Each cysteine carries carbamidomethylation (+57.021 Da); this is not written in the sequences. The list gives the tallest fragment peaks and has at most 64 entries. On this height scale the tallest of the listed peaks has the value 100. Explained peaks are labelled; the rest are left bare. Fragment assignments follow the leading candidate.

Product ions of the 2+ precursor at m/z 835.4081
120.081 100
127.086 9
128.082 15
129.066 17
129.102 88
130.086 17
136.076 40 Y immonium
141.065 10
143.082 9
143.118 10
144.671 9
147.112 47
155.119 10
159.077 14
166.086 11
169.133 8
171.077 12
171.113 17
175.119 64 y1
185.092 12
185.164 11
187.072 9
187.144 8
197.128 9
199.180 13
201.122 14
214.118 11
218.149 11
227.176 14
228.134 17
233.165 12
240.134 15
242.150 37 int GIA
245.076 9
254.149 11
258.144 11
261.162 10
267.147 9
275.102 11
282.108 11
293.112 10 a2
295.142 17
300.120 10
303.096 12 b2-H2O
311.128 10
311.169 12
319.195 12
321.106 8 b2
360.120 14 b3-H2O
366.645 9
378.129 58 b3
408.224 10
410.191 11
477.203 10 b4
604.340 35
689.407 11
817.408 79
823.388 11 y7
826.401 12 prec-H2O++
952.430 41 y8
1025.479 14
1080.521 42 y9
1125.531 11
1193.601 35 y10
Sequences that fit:
1. [Acetyl]-DYGVLKEDEGIAYR	25%
Precursor neutral mass: 1668.802 Da

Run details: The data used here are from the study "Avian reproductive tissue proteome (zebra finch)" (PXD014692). The biological material was derived from Taeniopygia guttata. Conditions of this sample: run type: fraction series; extract: RIPA buffer protein extract, SDS-PAGE in-gel tryptic digest. Cleaved with trypsin. Instrument: Q Exactive, HCD.